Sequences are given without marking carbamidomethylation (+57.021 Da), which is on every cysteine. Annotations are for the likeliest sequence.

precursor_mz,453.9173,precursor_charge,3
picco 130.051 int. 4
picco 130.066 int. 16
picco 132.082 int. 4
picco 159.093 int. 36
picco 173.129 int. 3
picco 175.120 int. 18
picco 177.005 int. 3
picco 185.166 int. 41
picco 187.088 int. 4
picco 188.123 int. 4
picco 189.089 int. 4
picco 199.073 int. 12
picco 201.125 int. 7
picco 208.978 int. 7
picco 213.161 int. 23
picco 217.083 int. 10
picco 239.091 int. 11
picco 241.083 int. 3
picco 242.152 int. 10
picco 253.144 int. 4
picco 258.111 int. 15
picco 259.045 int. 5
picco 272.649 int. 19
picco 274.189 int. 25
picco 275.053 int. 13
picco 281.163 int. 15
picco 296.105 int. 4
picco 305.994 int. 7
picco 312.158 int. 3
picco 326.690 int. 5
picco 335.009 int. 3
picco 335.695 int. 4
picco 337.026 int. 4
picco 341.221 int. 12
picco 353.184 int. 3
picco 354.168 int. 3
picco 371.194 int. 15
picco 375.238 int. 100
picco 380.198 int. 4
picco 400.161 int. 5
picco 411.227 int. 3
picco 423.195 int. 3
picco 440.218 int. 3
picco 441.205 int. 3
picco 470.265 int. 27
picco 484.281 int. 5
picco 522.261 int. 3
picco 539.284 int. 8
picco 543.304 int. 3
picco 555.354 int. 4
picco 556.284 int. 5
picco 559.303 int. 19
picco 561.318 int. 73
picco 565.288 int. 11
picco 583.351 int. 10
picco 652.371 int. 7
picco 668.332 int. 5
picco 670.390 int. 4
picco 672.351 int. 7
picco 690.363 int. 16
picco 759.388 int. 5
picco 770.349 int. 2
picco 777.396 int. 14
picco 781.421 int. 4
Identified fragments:
ion	m/z
y1 +R	175.120
y2 +V	274.189
y3 +T	375.238
y3 2+	188.123
y4 +W	561.318
y4 2+	281.163
y5 +Q(+0.98)	690.363
y6 +S	777.396
b2 +VL	213.161
b3 +Q	341.221
b4 +E	470.265
b5 +L	583.351
y4-H2O	543.304
y4-NH3 2+	272.649
y5-H2O	672.351
y6-H2O	759.388
y6-H2O 2+	380.198
y9-H2O 2+	565.288
b6-H2O	652.371
b7-H2O	781.421
a2	185.166
a5	555.354
internal-LS-CO	173.129
internal-SQ(+0.98)-CO	189.089
internal-SQ(+0.98)-H2O	199.073
internal-LS	201.125
internal-SQ(+0.98)	217.083
internal-LQ	242.152
internal-QE	258.111
internal-LQE-H2O	353.184
internal-LQE	371.194
internal-LQEL	484.281
imm. W	159.093
Best hit: VLQELSQ(+0.98)WTVR, probability 99%
Formula: C61H98N16O19 | Calculated mass: 1358.7194 Da | Precursor error: +7.8 ppm | Explained intensity: 77% | Bond coverage: 9 of 10 | From protein: Ciliary neurotrophic factor (CNTF, P26441) | Location: 161-171 | Organism: Homo sapiens | Neutral mass: 1358.730 Da

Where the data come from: Material from Homo sapiens was analysed. The proteins underwent trypsin digestion. Fragmentation method: HCD.